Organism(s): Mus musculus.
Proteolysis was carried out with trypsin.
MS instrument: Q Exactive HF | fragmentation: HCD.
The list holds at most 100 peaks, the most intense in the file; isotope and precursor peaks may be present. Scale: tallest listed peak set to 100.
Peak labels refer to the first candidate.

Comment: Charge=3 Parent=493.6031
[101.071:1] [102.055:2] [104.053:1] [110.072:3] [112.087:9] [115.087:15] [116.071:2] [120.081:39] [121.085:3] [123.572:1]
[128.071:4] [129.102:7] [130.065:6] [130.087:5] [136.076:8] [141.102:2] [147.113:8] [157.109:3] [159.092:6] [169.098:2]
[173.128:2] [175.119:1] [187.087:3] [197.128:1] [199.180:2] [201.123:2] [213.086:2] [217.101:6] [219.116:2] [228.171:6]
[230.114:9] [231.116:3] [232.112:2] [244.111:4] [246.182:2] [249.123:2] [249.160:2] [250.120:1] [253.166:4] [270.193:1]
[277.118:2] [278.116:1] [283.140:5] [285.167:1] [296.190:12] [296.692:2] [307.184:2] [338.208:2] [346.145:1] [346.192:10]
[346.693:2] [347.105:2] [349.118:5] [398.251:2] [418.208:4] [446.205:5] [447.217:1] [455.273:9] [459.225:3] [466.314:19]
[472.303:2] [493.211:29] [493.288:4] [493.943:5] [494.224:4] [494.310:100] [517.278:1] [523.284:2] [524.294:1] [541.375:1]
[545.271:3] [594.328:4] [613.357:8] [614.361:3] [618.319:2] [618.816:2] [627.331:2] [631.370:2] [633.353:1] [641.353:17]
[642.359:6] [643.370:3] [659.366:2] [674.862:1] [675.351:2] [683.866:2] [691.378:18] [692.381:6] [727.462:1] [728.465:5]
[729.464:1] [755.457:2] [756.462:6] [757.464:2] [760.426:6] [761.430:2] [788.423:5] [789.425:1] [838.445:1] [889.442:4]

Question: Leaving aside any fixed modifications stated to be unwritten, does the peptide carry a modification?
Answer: No, none.

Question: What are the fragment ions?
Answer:
y1 +K 147.113
y2 +V 246.182
y4 +NY 523.284
y5 +A 594.328
y6 +P 691.378
y6²⁺ 346.192
y7 +F 838.445
b2 +RQ 285.167
b3 +I 398.251
b4 +G 455.273
b5 +W 641.353
b6 +F 788.423
y1-H2O 129.102
y1-NH3 130.087
y2-H2O 228.171
a5 613.357
a6 760.426
int. PAN 283.140
int. PANY 446.205
int. PANYV 545.271
Imm-Q 101.071
Imm-R-NH3 112.087
Imm-F 120.081
Imm-Y 136.076
Imm-W 159.092
Imm-F+i 121.085
y6²⁺+i 346.693
a5+i 614.361
b5+i 642.359
y6+i 692.381
a6+i 761.430
b6+i 789.425

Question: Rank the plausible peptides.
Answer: RQIGWFPANYVK
Posterior probability: 0.99

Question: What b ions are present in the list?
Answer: b2, b3, b4, b5 and b6.